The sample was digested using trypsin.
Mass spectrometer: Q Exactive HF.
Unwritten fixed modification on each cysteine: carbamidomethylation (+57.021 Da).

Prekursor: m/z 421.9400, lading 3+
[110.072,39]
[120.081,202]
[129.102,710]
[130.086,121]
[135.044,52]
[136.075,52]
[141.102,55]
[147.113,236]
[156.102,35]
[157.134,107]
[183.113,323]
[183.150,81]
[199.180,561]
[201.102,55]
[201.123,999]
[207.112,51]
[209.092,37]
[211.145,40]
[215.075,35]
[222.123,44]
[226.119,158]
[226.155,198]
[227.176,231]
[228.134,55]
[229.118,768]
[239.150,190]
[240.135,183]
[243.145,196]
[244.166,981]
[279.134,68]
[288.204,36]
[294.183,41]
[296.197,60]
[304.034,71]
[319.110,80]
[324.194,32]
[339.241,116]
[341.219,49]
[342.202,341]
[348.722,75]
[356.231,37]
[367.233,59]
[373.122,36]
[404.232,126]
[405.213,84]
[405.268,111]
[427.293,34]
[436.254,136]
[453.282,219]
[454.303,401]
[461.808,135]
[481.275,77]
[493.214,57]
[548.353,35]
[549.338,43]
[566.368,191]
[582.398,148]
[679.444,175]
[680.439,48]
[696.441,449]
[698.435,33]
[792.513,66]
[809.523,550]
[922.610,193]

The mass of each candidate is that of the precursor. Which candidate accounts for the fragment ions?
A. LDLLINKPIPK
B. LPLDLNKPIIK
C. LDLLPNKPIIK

A. Matched b and y ions: 12 for A, 2 for B and 7 for C.

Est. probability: 99%
Peaks accounted for: 147.113 = y1 +K | 244.166 = y2 +P | 454.303 = y4 +PI | 582.398 = y5 +K | 696.441 = y6 +N | 348.722 = y6++ | 809.523 = y7 +I | 405.268 = y7++ | 922.610 = y8 +L | 461.808 = y8++ | 229.118 = b2 +LD | 342.202 = b3 +L | 129.102 = y1-H2O | 130.086 = y1-NH3 | 226.155 = y2-H2O | 339.241 = y3-H2O | 324.194 = b3-H2O | 201.123 = a2 | 183.150 = internal-PI-CO | 199.180 = internal-LL-CO | 211.145 = internal-PI | 227.176 = internal-LL | 228.134 = internal-IN | 243.145 = internal-NK | 341.219 = internal-LIN | 356.231 = internal-INK | 453.282 = internal-INKP